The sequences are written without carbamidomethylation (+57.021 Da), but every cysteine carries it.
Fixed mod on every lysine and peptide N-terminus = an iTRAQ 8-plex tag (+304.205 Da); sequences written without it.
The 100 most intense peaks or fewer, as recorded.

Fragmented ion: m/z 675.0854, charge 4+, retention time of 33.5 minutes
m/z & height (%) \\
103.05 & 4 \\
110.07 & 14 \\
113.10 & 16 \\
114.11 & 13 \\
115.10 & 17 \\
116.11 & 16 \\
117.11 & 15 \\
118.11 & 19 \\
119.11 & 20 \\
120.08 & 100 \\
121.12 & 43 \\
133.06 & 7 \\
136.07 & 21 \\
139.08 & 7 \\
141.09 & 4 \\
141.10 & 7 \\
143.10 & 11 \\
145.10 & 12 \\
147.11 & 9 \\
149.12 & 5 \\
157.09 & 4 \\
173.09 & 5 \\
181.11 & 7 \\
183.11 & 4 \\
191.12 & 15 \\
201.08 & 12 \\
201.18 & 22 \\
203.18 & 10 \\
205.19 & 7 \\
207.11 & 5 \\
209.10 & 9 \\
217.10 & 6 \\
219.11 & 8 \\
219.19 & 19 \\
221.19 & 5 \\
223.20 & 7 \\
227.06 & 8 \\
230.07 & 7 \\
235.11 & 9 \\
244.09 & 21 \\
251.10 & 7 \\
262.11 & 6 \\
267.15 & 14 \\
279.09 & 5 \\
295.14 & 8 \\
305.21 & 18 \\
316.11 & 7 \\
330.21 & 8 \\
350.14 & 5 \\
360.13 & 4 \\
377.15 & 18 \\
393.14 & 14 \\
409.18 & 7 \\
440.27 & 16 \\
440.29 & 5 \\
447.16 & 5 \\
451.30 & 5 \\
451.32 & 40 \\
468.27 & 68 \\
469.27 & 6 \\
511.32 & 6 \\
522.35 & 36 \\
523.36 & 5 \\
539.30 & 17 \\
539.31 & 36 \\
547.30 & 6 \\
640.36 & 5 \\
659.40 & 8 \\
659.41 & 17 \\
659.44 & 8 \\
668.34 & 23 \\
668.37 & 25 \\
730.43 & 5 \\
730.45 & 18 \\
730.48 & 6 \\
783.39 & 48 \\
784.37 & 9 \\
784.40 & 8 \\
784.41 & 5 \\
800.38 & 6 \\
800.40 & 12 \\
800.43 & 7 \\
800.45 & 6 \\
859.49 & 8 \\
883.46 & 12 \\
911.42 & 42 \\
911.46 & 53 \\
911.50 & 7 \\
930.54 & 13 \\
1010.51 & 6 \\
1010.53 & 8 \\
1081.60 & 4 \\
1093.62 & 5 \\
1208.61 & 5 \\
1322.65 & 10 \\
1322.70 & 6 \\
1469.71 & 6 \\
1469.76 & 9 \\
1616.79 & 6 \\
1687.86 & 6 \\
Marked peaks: 110.07 = imm(H), 113.10 = tag reporter, 114.11 = tag reporter, 115.10 = tag reporter, 116.11 = tag reporter, 117.11 = tag reporter, 118.11 = tag reporter, 119.11 = tag reporter, 121.12 = tag reporter, 136.07 = imm(Y), 181.11 = internal-AH-28, 207.11 = internal-YA-28, 209.10 = internal-AH, 235.11 = internal-YA, 244.09 = internal-DQ, 267.15 = internal-FF-28, 295.14 = internal-FF, 330.21 = y3^2, 377.15 = internal-FND, 393.14 = internal-NDY, 409.18 = internal-AEAH, 440.27 = a1, 451.32 = y1, 468.27 = b1, 511.32 = a2, 522.35 = y2, 523.36 = y2 iso1, 539.31 = b2, 547.30 = y7^2, 640.36 = a3, 659.41 = y3, 668.34 = b3, 730.45 = y4, 783.39 = b4, 784.40 = b4 iso1, 800.38 = y11-17^2, 859.49 = y5, 911.46 = b5, 930.54 = y6, 1010.51 = b6, 1208.61 = y8, 1322.65 = y9, 1469.71 = y10, 1616.79 = y11, 1687.86 = y12
Sequence: YAEDQVAFFNDYAEAHAK
Probability: 99%
Other possibilities: none
Modifications: only the fixed ones
Explained intensity: 57%
Order not shown by the fragments: none

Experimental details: Taxonomy: Arachis hypogaea. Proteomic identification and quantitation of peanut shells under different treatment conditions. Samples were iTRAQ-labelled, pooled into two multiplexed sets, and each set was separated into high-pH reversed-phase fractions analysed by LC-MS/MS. Conditions of this sample: run type: fraction series; material: shell; extract: high-pH reversed-phase peptide fraction; itraq channels: mixed treatment conditions. Proteolysis was carried out with trypsin. Data were collected on TripleTOF 5600.